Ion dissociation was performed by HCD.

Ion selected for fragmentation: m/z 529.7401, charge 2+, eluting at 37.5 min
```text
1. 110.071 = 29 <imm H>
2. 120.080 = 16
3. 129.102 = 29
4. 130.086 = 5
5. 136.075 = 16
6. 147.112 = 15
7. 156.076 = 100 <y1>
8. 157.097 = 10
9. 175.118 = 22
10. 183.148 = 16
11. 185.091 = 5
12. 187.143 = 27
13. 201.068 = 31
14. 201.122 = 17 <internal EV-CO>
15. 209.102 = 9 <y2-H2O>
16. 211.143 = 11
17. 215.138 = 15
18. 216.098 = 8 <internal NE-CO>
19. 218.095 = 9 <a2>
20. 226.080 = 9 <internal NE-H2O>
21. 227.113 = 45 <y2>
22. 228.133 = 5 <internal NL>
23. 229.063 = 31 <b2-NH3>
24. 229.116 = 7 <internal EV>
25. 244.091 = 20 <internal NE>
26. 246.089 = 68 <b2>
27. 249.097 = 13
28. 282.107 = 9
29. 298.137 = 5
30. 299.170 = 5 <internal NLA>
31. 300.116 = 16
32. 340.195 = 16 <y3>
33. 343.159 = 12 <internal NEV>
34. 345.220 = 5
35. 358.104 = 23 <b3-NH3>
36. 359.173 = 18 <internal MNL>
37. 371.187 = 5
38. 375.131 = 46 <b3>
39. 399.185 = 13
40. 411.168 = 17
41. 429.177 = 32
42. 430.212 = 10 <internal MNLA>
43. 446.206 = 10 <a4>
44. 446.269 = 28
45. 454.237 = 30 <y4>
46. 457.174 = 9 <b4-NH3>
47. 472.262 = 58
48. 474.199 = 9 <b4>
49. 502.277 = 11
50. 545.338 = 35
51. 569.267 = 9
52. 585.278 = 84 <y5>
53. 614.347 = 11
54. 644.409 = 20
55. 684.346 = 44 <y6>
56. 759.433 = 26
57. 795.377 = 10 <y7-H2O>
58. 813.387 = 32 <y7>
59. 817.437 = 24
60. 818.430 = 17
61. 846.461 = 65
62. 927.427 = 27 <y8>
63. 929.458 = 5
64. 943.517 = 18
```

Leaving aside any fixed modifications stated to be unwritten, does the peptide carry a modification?
No, there is none to report.

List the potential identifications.
1) MNEVMNLAH: 99%

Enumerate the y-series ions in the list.
y1, y2, y3, y4, y5, y6, y7 and y8.